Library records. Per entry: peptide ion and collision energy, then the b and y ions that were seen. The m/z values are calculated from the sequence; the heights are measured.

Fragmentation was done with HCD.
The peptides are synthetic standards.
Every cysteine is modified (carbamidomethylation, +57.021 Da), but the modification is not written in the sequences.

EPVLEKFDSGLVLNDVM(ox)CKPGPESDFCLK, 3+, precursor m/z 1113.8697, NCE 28
147.1128 124 y_1
227.1026 93 b_2
260.1969 107 y_2
326.1711 81 b_3
420.2275 86 y_3
439.2551 90 b_4
567.2960 191 y_4
568.2977 123 b_5
575.2659 54 y_10++
682.3229 77 y_5
769.3549 110 y_6
792.8464 52 y_13++
842.3806 90 y_14++
956.9155 89 y_16++
958.4880 52 b_8
995.4503 71 y_8
1013.4576 92 y_17++
1052.4717 98 y_9
1062.9918 49 y_18++
1102.5415 58 b_10
1119.5338 49 y_19++
1149.5245 999 y_10
1191.5605 58 y_21++
1215.6256 82 b_11
1249.0740 92 y_22++
1277.6195 61 y_11
1314.6940 100 b_12
1322.6083 159 y_23++
1386.6558 76 y_24++
1387.1566 123 b_25++
1437.6501 44 y_12
1451.1770 94 y_25++
1584.6855 50 y_13

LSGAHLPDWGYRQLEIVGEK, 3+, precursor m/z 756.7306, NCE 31
147.1128 289 y_1
201.1234 95 b_2
258.1448 210 b_3
276.1554 67 y_2
329.1819 100 b_4
333.1768 432 y_3
432.2453 193 y_4
466.2408 460 b_5
545.3293 77 y_5
579.3250 416 b_6
677.3386 23 b_12++
739.3936 905 y_12++
741.3679 25 b_13++
791.4046 165 b_8
796.9070 32 y_13++
797.9099 56 b_14++
845.4334 999 y_14++
862.4312 322 b_15++
901.9754 296 y_15++
915.5146 37 y_8
918.9732 149 b_16++
968.5074 48 b_17++
970.5049 137 y_16++
997.0181 28 b_18++
1006.0234 23 y_17++
1034.5054 68 b_10
1034.5342 68 y_18++
1061.5394 52 b_19++
1078.0502 33 y_19++
1689.8595 55 y_14

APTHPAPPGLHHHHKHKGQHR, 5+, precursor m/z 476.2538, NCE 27
169.0972 70 b_2
175.1190 56 y_1
252.6319 122 b_5++
288.1505 170 b_6++
313.1801 23 y_5++
336.6768 36 b_7++
381.7095 65 y_6++
388.8797 18 y_9+++
407.2037 108 b_4
434.5660 49 y_10+++
445.7570 43 y_7++
480.2523 47 y_11+++
497.2579 52 y_4
504.2565 96 b_5
514.2864 29 y_8++
536.9542 55 y_13+++
539.2833 22 b_15+++
569.3051 447 y_14+++
575.2936 149 b_6
582.8159 44 y_9++
601.6560 999 y_15+++
625.3350 84 y_16+++
625.3528 84 y_5
651.3454 40 y_10++
657.6860 405 y_17+++
719.8748 26 y_11++
762.4118 28 y_6
853.4540 35 y_14++
901.9803 38 y_15++

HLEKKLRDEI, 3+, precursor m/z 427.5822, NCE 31
132.1019 429 y_1
251.1503 840 b_2
318.6950 233 b_5++
380.1928 207 b_3
387.2294 66 y_6++
451.2769 155 y_7++
510.8011 206 b_8++
515.7982 180 y_8++
532.2725 451 y_4
572.3402 243 y_9++
575.3224 339 b_9++
645.3566 999 y_5
773.4516 425 y_6
901.5466 115 y_7

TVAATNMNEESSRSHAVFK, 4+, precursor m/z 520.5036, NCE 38
147.1128 537 y_1
197.1284 66 y_3++
201.1201 683 y_5+++
201.1234 683 b_2
272.1605 227 b_3
294.1812 999 y_2
311.1751 42 y_8+++
343.1976 35 b_4
393.2496 226 y_3
464.2867 173 y_4
509.7751 147 y_9++
574.2964 132 y_10++
638.8177 269 y_11++
695.8391 311 y_12++
761.3594 309 y_13++
818.3808 186 y_14++
868.9047 136 y_15++
1018.5428 52 y_9

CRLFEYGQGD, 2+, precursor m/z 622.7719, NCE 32
134.0448 236 y_1
191.0663 269 y_2
317.1390 92 b_2
319.1248 40 y_3
353.6707 51 b_5++
376.1463 30 y_4
430.2231 59 b_3
435.2024 29 b_6++
463.7131 42 b_7++
539.2096 33 y_5
556.2531 47 b_9++
577.2915 212 b_4
706.3341 999 b_5
869.3975 447 b_6
926.4189 398 b_7
1054.4774 212 b_8
1111.4989 11 b_9

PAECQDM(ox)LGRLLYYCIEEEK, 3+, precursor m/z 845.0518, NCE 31
147.1128 335 y_1
169.0972 999 b_2
276.1554 466 y_2
298.1397 565 b_3
404.1813 15 y_6++
405.1980 244 y_3
458.1704 164 b_4
534.2406 291 y_4
567.2446 13 y_8++
586.2290 47 b_5
587.7526 197 b_10++
644.2947 266 b_11++
647.3246 133 y_5
700.8367 260 b_12++
701.2559 116 b_6
758.3792 41 y_11++
782.3683 222 b_13++
786.8900 202 y_12++
807.3553 240 y_6
843.4320 109 y_13++
848.2913 19 b_7
863.9000 107 b_14++
916.9497 185 y_14++
943.9153 125 b_15++
961.3754 17 b_8
970.4186 291 y_7
974.4632 172 y_15++
1000.4573 18 b_16++
1038.4924 154 y_16++
1064.9786 52 b_17++
1118.5078 249 y_17++
1129.5000 35 b_18++
1133.4819 292 y_8
1183.0291 470 y_18++
1218.5476 417 y_19++
1246.5660 84 y_9
1359.6500 54 y_10
1400.6661 63 b_12

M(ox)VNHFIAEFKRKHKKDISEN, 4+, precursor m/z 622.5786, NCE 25
133.0608 663 y_1
247.1111 86 b_2
262.1034 53 y_2
379.6863 53 b_6++
498.2129 65 b_4
510.6231 104 y_12+++
552.2927 81 b_13+++
577.3163 67 y_14+++
664.0338 72 y_16+++
676.0316 79 b_16+++
709.7201 113 y_17+++
713.7263 123 b_17+++
742.7370 215 b_18+++
747.7344 267 y_18+++
758.3654 73 b_6
759.4059 93 b_12++
765.4310 80 y_12++
780.7572 73 y_19+++
785.7512 999 b_19+++
829.9523 70 y_13++
865.4708 121 y_14++